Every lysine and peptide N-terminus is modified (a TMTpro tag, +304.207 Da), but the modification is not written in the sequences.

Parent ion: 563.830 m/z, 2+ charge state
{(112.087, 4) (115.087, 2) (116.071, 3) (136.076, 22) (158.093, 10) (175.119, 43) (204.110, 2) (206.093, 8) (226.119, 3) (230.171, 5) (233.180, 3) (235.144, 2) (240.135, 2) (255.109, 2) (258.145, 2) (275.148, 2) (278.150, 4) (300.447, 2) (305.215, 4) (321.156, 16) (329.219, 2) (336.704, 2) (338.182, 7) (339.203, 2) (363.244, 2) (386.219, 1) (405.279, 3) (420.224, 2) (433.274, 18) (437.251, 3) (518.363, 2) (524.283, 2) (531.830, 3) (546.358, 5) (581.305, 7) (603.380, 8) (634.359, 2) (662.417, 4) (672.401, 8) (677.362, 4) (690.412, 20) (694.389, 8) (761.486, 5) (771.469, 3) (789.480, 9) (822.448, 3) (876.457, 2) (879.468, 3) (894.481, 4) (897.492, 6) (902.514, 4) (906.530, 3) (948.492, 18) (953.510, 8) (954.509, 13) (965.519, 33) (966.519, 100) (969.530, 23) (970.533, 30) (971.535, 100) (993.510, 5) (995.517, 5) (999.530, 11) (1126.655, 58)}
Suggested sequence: QIGSVYR [99%]
PTMs: only the fixed ones | Formula: C44[13C]7H84N12[15N]2O14 | Monoisotopic mass: 1125.6467 Da | Intensity explained: 40% | Bonds covered: 6 of 6 | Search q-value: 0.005 | Protein match: Histidine-rich glycoprotein (HRG, P04196) | Location: 454-460 | Protein's organism: Homo sapiens | Measured neutral mass: 1125.645 Da
Annotation: 1126.66 is precursor | 175.12 is y1 | 136.08 is Y immonium | 690.41 is b4 | 433.27 is b1 | 321.16 is y2-17 | 158.09 is y1-17 | 789.48 is b5 | 694.39 is y6 | 672.40 is b4-18 | 603.38 is b3 | 581.31 is y5 | 338.18 is y2 | 546.36 is b2 | 761.49 is a5 | 112.09 is R-17 immonium | 677.36 is y6-17 | 662.42 is a4 | 305.22 is intact tag | 405.28 is a1 | 437.25 is y3 | 771.47 is b5-18 | 524.28 is y4 | 258.15 is int IGS | 420.22 is y3-17 | 518.36 is a2 | 240.14 is int IGS-18

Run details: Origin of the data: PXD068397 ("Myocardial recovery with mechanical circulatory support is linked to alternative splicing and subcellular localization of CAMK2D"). Source species: Homo sapiens. The digestion used trypsin. Spectra from Q Exactive HF-X. Fragments with a clear isotope pattern were recalculated as singly charged ions.